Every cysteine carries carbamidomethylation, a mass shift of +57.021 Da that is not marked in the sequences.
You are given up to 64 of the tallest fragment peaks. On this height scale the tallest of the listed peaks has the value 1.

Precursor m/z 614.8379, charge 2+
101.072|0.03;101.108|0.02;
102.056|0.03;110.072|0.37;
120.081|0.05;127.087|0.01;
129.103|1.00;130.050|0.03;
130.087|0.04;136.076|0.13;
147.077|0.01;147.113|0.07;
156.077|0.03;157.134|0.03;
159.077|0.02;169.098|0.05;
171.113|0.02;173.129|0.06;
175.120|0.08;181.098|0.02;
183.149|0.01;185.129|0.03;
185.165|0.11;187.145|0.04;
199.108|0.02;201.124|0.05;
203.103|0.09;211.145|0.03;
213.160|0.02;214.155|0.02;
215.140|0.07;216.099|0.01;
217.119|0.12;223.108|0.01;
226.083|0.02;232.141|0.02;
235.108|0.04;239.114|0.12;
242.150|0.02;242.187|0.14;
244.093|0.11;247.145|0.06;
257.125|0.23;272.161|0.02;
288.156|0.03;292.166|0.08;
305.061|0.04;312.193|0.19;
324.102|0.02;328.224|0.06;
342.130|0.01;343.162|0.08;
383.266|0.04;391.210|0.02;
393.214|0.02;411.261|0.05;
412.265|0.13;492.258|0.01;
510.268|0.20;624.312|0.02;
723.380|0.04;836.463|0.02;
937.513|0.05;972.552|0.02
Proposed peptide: KYTIVNPGVHT [99%]
Calculated mass: 1227.6612 Da
Share of listed intensity explained: 30%
Backbone bonds with an ion: 6 of 10
Protein: TATA box-binding protein-associated factor RNA polymerase I subunit A (Taf1a, P97357)
Stretches of unproven order: K1-Y2, P7-V9, H10-T11
Fragment matches: {"a1": 101.108, "y1-H2O": 102.056, "imm. H": 110.072, "imm. Y": 136.076, "y2-H2O": 239.114, "y2": 257.125, "b2": 292.166, "internal-PGVH": 391.210, "b3": 393.214, "y5-H2O": 492.258, "y5": 510.268, "y6": 624.312, "y7": 723.380, "y8": 836.463, "y9": 937.513, "b9": 972.552}

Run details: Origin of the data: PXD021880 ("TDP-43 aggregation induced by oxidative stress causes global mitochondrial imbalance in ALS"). The sample was sourced from Mus musculus. The proteins had been digested by trypsin. Mass spectrometer: Q Exactive HF. Multiply charged fragments may be listed at their singly charged m/z, since the data were charge-deconvoluted.